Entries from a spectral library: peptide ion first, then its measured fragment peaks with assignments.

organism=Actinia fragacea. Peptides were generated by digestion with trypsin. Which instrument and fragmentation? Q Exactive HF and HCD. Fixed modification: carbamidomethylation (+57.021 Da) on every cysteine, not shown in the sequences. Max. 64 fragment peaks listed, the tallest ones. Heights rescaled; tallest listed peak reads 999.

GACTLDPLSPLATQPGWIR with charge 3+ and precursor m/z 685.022
101.071	107 a2
104.053	69
120.080	147
129.066	90 b2
129.102	60
133.043	226 imm C(cam)
151.338	53
159.091	136 imm W
175.118	73 y1
183.148	308 internal PL-28
185.092	53 internal SP
187.070	65
197.128	64 internal TL-18
201.122	69 internal LS
211.143	197 internal PL
215.138	64 internal TL
229.118	91 internal LD
230.112	93 internal TQ
243.133	63
244.092	73
258.107	74
274.103	77
280.164	84 internal PLS-18
286.139	94
289.095	114 b3
298.175	137 internal PLS
299.134	104
303.778	93
314.679	88 y5^2+
326.170	65 internal LDP
357.175	112
373.133	172
386.209	69
390.143	54 b4
402.213	67
456.243	61 y8-17^2+
457.247	81
472.202	222
473.205	402
485.214	54 b5-18
490.194	54 internal CTLD
531.301	104 y4
541.268	72
544.279	56
554.266	52
569.818	61 y10^2+
570.323	99
571.267	93
572.273	196
586.288	110
618.254	85 b6
628.353	999 y5
756.410	149 y6
828.386	61 b8
857.460	356 y7
897.404	74 b9-18
912.489	112
915.414	114 b9
928.497	319 y8
1041.583	79 y9
1138.634	324 y10
1207.650	57 y11-18
1225.654	125 y11
2085.520	65
Assignment confidence: 99%